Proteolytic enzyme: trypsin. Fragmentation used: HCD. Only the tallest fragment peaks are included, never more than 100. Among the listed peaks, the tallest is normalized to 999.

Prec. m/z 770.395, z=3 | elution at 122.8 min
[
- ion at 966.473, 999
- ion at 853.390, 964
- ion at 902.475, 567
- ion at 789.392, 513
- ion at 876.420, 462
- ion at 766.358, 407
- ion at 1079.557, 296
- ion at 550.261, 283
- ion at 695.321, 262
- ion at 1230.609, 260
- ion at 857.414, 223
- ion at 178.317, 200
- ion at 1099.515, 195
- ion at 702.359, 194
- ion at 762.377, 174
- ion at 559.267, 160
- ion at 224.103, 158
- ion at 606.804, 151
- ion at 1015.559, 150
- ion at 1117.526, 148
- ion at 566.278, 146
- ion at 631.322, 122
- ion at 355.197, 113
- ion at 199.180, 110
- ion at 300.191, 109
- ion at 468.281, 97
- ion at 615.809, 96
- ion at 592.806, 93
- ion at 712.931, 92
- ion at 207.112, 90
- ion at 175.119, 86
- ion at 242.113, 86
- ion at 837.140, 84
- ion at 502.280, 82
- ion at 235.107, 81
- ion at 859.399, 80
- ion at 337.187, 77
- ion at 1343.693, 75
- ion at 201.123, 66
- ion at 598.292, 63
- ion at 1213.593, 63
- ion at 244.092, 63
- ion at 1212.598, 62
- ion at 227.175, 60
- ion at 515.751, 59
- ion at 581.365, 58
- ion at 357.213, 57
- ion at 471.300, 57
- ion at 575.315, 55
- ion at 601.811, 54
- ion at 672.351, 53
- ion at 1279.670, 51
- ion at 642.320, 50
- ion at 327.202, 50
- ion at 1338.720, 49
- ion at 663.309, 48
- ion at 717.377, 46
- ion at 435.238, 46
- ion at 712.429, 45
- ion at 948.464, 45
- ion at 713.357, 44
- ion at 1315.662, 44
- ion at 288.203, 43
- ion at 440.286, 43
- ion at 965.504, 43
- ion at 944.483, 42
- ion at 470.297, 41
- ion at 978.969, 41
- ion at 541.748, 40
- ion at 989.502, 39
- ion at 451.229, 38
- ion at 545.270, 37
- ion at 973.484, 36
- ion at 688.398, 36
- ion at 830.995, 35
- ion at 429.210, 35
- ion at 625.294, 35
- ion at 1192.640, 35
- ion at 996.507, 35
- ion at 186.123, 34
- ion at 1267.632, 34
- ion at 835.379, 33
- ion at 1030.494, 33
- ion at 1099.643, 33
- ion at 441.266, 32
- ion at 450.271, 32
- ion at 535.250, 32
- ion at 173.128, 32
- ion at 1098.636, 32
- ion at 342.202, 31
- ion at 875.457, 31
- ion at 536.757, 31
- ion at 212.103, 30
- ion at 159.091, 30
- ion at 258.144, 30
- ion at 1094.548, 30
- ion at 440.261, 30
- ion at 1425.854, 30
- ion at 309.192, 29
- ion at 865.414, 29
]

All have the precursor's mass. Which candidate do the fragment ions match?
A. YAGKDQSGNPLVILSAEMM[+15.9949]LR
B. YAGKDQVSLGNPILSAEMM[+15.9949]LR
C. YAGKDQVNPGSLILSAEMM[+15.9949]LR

Candidate C.

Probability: 95%
Peak annotations: 966.473 (y8); 853.390 (y7); 902.475 (y8-CH4SO); 789.392 (y7-CH4SO); 876.420 (b8); 766.358 (y6); 1079.557 (y9); 550.261 (b11-H2O++); 695.321 (y5); 1230.609 (b12); 1099.515 (b11-H2O); 702.359 (y6-CH4SO); 762.377 (b7); 559.267 (b11++); 224.103 (internal-PGS-H2O); 606.804 (b12-H2O++); 1015.559 (y9-CH4SO); 1117.526 (b11); 566.278 (y4); 631.322 (y5-CH4SO); 355.197 (internal-PGSL); 199.180 (internal-LI-CO); 468.281 (internal-PGSLI); 615.809 (b12++); 207.112 (a2); 175.119 (y1); 242.113 (internal-PGS); 502.280 (y4-CH4SO); 235.107 (b2); 859.399 (b8-NH3); 1343.693 (b13); 201.123 (internal-SL); 1213.593 (b12-NH3); 244.092 (internal-DQ); 1212.598 (b12-H2O); 227.175 (internal-LI); 515.751 (b10++); 581.365 (internal-PGSLIL); 672.351 (b13++); 1279.670 (y11); 663.309 (b6); 717.377 (y13++); 435.238 (y3); 948.464 (y8-H2O); 288.203 (y2); 429.210 (internal-GKDQ); 1192.640 (y10); 186.123 (internal-GK); 835.379 (y7-H2O); 1030.494 (b10); 535.250 (b5); 173.128 (internal-SL-CO); 212.103 (internal-NP); 258.144 (internal-GSL)